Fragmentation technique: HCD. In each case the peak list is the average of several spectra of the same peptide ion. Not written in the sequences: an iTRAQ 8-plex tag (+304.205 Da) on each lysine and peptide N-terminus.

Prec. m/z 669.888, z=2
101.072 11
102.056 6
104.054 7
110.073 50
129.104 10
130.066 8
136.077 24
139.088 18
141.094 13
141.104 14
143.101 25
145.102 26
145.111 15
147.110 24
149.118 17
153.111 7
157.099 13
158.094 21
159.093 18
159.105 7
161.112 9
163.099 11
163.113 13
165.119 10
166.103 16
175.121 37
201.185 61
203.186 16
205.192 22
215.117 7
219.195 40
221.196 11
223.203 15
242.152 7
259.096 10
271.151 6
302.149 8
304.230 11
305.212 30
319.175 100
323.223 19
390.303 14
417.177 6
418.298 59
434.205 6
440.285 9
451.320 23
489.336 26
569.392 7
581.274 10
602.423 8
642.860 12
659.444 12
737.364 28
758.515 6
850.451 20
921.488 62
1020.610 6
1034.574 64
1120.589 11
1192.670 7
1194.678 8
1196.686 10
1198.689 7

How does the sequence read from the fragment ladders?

The precursor's neutral mass is 1337.761 Da, given m/z 669.888 and charge 2+.

Take water plus a proton (19.018) as the start and read the y series from the C-terminus:
y1 175.121: +156.103 = R
y3 319.175: +144.054 = a gap that may be G + S (this step gives no order)
y4 434.205: +115.030 = D
y5 581.274: +147.069 = F
y ion 737.364: +156.090 = a gap that may be R, or G + V (this step gives no order)
y ion 850.451: +113.087 = L/I
y ion 921.488: +71.037 = A
Step from the final y ion to the whole peptide (MH+): 417.28 = L/I with the terminal +304.21

The b-ion series, read from the N-terminus, with a start of 1.007 (one proton):
b1 418.298: +417.291 = L/I with the terminal +304.21
b2 489.336: +71.038 = A
b3 602.423: +113.087 = L/I
b4 659.444: +57.021 = G
b5 758.515: +99.071 = V
b7 1020.610: +262.095 = a gap that may be D + F, or M + M (this step gives no order)
Last b ion to whole peptide (MH+, less water): 300.15 = a gap, left open

So far the sequence reads LALGVFD{144.054}R, with masses in place of the unread parts. Mass does not tell L from I, so L stands for either.

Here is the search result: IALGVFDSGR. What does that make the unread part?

Gap 144.054 -> SG (144.053)
Total: 1337.761 Da calculated, 1337.761 Da from the precursor.

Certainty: very high, 99%
Peak identities: 175.121 -> y1; 319.175 -> y3; 434.205 -> y4; 581.274 -> y5; 737.364 -> y7; 850.451 -> y8; 921.488 -> y9; 418.298 -> b1; 489.336 -> b2; 602.423 -> b3; 659.444 -> b4; 758.515 -> b5; 1020.610 -> b7; 158.094 -> y1-NH3; 215.117 -> y2-NH3; 302.149 -> y3-NH3; 417.177 -> y4-NH3; 390.303 -> a1; 242.152 -> internal-ALG; 305.212 -> tag ion